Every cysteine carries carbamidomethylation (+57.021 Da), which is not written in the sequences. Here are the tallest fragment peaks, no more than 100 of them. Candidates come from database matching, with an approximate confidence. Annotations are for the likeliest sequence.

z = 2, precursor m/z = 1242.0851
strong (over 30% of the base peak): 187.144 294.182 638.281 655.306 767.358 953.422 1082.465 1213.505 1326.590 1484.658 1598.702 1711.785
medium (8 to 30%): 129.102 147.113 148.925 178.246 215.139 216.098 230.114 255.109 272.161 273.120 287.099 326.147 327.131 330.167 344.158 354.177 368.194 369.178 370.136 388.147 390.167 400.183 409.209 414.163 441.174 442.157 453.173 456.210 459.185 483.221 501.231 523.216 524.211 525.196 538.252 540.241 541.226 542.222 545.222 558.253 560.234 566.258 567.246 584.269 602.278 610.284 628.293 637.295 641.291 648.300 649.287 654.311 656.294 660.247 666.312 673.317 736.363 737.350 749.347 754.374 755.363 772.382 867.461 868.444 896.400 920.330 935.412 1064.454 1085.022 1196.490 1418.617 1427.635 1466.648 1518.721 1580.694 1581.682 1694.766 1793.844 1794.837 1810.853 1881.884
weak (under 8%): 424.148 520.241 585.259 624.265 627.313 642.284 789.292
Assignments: 147.113 -> y1, 294.182 -> y2, 409.209 -> y3, 538.252 -> y4, 666.312 -> y5, 767.358 -> y6, 896.400 -> y7, 953.422 -> y8, 1082.465 -> y9, 1213.505 -> y10, 1326.590 -> y11, 1427.635 -> y12, 1484.658 -> y13, 1598.702 -> y14, 1711.785 -> y15, 1810.853 -> y16, 1881.884 -> y17, 215.139 -> b2, 330.167 -> b3, 501.231 -> b5, 602.278 -> b6, 673.317 -> b7, 772.382 -> b8, 129.102 -> y1-H2O, 520.241 -> y4-H2O, 648.300 -> y5-H2O, 649.287 -> y5-NH3, 749.347 -> y6-H2O, 935.412 -> y8-H2O, 1064.454 -> y9-H2O, 1466.648 -> y13-H2O, 1580.694 -> y14-H2O, 1581.682 -> y14-NH3, 1694.766 -> y15-NH3, 1793.844 -> y16-NH3, 369.178 -> b4-H2O, 483.221 -> b5-H2O, 584.269 -> b6-H2O, 655.306 -> b7-H2O, 656.294 -> b7-NH3, 754.374 -> b8-H2O, 755.363 -> b8-NH3, 867.461 -> b9-H2O, 868.444 -> b9-NH3, 187.144 -> a2, 216.098 -> internal-NT, 230.114 -> internal-TQ, 255.109 -> internal-GNT-H2O, 272.161 -> internal-TAV, 273.120 -> internal-GNT, 287.099 -> internal-DGN, 344.158 -> internal-GNTA, 388.147 -> internal-DGNT, 400.183 -> internal-IDGN, 1794.837 -> y16-NH3 isotope
Assignment: TIDGNTAVLNGTIMEGETQEDFK - 99%
Mass error: +0.9 ppm
Intensity explained: 68%
Bond coverage: 20 of 22
Precursor neutral mass: 2482.156 Da
Specificity: one end was not made by the enzyme
Order not fixed by the main ion series: T1-I2, G4-N5

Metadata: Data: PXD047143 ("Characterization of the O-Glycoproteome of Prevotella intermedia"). Organism of origin: Prevotella intermedia ATCC 25611 = DSM 20706. Prevotella intermedia was fractionated into membrane, soluble, detergent-extracted inner membrane and outer membrane vesicle samples to characterise its O-glycoproteome. Some membrane and vesicle samples were partially deglycosylated with trifluoromethanesulfonic acid. Proteins were separated by SDS-PAGE into 12 gel segments, digested and analysed by LC-MS/MS. Conditions of this sample: strain: ATCC 25611. The protein sample was treated with trypsin for digestion. Acquired on Orbitrap Fusion Lumos.